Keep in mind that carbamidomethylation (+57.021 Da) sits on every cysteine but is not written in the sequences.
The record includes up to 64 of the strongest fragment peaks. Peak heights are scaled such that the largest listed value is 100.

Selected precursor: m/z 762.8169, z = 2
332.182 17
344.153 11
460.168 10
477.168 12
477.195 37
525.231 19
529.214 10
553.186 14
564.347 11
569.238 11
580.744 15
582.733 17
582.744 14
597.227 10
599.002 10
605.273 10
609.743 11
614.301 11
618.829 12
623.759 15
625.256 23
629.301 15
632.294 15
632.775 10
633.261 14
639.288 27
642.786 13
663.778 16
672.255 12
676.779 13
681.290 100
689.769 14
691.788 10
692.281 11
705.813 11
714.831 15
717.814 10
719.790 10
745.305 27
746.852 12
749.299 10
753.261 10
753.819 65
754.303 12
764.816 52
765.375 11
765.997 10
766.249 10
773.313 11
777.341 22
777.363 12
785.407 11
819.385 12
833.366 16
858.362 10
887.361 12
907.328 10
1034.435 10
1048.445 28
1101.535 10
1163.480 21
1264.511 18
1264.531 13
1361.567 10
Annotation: 344.153 -> b3-H2O, 477.195 -> b4, 597.227 -> b10++, 623.759 -> y11-H2O++, 632.775 -> y11++, 639.288 -> y5, 681.290 -> y12++, 689.769 -> b12++, 692.281 -> b6, 749.299 -> b7, 753.819 -> prec-H2O++, 754.303 -> prec-NH3++, 833.366 -> y7, 1048.445 -> y9, 1163.480 -> y10, 1264.531 -> y11, 1361.567 -> y12
First choice: YPTDSQGHFCGQK (99%)
Modified residues: only the fixed ones; Molecular formula: C65H93N19O22S; Precursor error: -17.7 ppm; Neutral mass: 1523.619 Da; Termini: one end was not made by the enzyme

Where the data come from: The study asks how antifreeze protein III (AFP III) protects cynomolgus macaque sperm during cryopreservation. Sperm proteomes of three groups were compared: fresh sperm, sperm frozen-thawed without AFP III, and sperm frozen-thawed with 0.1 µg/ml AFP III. The sample: organism: Macaca fascicularis; material: sperm. Peptides were produced with trypsin as the protease. Data acquired on timsTOF Pro.